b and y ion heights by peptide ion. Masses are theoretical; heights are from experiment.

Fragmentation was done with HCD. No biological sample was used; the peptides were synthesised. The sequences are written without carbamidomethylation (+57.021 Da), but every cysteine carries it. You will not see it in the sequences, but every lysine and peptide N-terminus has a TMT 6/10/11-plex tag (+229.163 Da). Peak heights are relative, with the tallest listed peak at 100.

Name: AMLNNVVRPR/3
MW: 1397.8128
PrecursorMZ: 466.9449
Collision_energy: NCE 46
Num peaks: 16
175.119 64 y1
264.174 2 y4^2
272.172 45 y2
301.207 91 b1
313.708 2 y5^2
427.751 4 y7^2
428.273 3 y3
432.248 100 b2
484.293 2 y8^2
527.341 6 y4
545.332 38 b3
626.410 1 y5
659.375 33 b4
740.453 3 y6
773.418 14 b5
854.495 3 y7

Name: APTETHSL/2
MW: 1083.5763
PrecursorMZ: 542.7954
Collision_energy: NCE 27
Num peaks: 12
110.071 28 H immonium
219.134 8 y2
301.207 7 b1
356.193 16 y3
433.732 82 b6^2
457.241 12 y4
477.248 100 b7^2
499.308 2 b3
628.350 26 b4
729.398 47 b5
784.384 6 y7
866.457 7 b6

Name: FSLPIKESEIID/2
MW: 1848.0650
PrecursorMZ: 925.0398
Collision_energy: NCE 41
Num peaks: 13
247.129 7 y2
377.239 47 b1
464.271 100 b2
572.878 13 b6^2
577.355 73 b3
637.400 16 b7^2
674.407 10 b4
680.916 27 b8^2
745.437 88 b9^2
787.492 21 b5
801.979 15 b10^2
1062.588 14 y7
1272.725 32 y9